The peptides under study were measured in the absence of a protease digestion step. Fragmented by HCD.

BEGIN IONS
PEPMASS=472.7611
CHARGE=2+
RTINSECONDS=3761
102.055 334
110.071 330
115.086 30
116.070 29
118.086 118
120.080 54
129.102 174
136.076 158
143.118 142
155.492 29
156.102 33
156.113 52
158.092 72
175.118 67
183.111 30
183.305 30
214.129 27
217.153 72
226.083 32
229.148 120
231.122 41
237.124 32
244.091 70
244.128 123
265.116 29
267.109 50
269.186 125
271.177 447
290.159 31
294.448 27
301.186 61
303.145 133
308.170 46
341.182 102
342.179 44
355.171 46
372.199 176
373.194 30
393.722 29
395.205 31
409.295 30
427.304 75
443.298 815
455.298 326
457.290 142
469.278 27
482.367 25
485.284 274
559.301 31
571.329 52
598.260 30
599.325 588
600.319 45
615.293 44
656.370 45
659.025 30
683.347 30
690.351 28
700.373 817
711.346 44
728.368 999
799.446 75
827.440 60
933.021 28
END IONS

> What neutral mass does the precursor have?
943.508 Da = 2 × (m/z − 1.00728).

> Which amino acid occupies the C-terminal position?
Valine, i.e. V.

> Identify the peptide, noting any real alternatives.
#1 GRSAINEVV | 99%

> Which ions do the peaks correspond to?
b7 728.37, a7 700.37, b6 599.33, imm(E) 102.06, b5 485.28, b4 372.20, a5 457.29, y1 118.09, a8 799.45, y2 217.15, b8 827.44, a6 571.33, b4-NH3 355.17, b7-NH3 711.35, b2 214.13

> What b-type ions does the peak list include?
b2, b4, b5, b6, b7 and b8.

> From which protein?
Large ribosomal subunit protein eL31 (RPL31, P62899), residues 13 to 21.

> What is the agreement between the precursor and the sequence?
Since the calculated m/z is 472.7616, the error works out to -1.1 ppm.